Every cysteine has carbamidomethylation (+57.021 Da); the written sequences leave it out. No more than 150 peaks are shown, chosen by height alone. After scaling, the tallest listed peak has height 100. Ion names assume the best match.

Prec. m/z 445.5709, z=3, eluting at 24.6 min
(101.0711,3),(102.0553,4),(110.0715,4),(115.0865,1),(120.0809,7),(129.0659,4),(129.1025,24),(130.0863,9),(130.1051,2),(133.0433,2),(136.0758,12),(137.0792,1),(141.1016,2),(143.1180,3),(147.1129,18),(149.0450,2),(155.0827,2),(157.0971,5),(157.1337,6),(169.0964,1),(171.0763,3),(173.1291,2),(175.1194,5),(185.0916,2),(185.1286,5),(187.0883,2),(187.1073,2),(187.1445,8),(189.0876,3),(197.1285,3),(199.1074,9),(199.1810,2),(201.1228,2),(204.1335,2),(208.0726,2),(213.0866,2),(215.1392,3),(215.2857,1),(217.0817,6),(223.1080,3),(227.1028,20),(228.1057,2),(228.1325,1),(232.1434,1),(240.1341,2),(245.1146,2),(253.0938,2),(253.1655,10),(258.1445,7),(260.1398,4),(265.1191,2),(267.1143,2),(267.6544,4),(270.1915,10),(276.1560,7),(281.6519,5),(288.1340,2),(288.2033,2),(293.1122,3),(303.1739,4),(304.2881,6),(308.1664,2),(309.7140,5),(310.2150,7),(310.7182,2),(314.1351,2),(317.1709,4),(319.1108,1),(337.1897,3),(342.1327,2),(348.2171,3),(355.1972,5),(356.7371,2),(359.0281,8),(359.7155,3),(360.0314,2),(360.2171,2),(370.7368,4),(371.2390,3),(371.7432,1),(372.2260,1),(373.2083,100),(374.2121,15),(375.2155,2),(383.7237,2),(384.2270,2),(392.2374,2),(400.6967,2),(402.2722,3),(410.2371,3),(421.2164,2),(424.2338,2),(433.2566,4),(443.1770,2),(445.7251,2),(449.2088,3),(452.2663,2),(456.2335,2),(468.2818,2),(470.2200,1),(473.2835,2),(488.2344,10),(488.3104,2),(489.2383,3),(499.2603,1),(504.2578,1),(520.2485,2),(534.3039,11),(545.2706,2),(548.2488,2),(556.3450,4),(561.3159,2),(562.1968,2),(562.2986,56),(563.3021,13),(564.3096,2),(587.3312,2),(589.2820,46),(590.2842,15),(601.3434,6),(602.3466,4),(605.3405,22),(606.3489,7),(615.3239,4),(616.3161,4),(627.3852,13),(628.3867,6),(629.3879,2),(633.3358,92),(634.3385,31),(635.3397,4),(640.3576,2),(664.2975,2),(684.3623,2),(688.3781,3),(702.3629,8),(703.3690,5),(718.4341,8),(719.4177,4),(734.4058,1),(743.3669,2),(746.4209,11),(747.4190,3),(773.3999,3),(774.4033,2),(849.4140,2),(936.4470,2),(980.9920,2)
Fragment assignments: E immonium 102.06 | y1-H2O 129.10 | y1-NH3 130.09 | y1-H2O isotope 130.11 | Y immonium 136.08 | Y immonium isotope 137.08 | y1 147.11 | int AI-CO 157.13 | int DP-CO 185.09 | int AI 185.13 | y3++ 187.11 | int IT-CO 187.14 | int TD-CO 189.09 | int IT-H2O 197.13 | int PE-CO 199.11 | int DP 213.09 | int IT 215.14 | int TD 217.08 | int PE 227.10 | int PE isotope 228.11 | b2-NH3 253.17 | y2-H2O 258.14 | int YE-CO 265.12 | b2 270.19 | y2 276.16 | b4++ 281.65 | int YE 293.11 | b5-H2O++ 308.17 | int TDP 314.14 | b5++ 317.17 | y3-H2O 355.20 | y3 373.21 | y3 isotope 374.21 | y3 2nd isotope 375.22 | b7++ 424.23 | b3 433.26 | int TDPE 443.18 | y4-H2O 470.22 | y4 488.23 | y4 isotope 489.24 | int RYEA 520.25 | a4 534.30 | b4-NH3 545.27 | b4 562.30 | b4 isotope 563.30 | b4 2nd isotope 564.31 | y5 589.28 | y5 isotope 590.28 | a5 605.34 | a5 isotope 606.35 | b5-H2O 615.32 | b5-NH3 616.32 | b5 633.34 | b5 isotope 634.34 | b5 2nd isotope 635.34 | y6-H2O 684.36 | y6 702.36 | y6 isotope 703.37 | b6 746.42 | b6 isotope 747.42 | y7 773.40 | y7 isotope 774.40
What it could be:
#1 IRYEAITDPEK (confidence 99%)
Mods: none
Formula: C59H95N15O20
Calculated mass: 1333.6878 Da
Cleavages seen: 9 of 10
Source protein: Heat shock protein HSP90 (TGGT1_288380, A0A125YVB6)
Precursor neutral mass: 1333.691 Da
Residues the ladder does not order: I1-R2

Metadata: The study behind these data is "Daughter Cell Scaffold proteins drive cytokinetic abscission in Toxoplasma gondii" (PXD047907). Biological source: Toxoplasma gondii GT1. The study characterises Daughter Cell Scaffold proteins (DCS1, DCS2, PP2A-B2/DCS3) needed for cytokinetic abscission in Toxoplasma gondii tachyzoites. HA-tagged auxin-degradable strains and the parental Tir1 strain were used in anti-HA co-immunoprecipitations, with input and bound fractions analysed by mass spectrometry to find interacting partners. Sample conditions: material: tachyzoites. Protease used: trypsin. The peptides were measured on Q Exactive.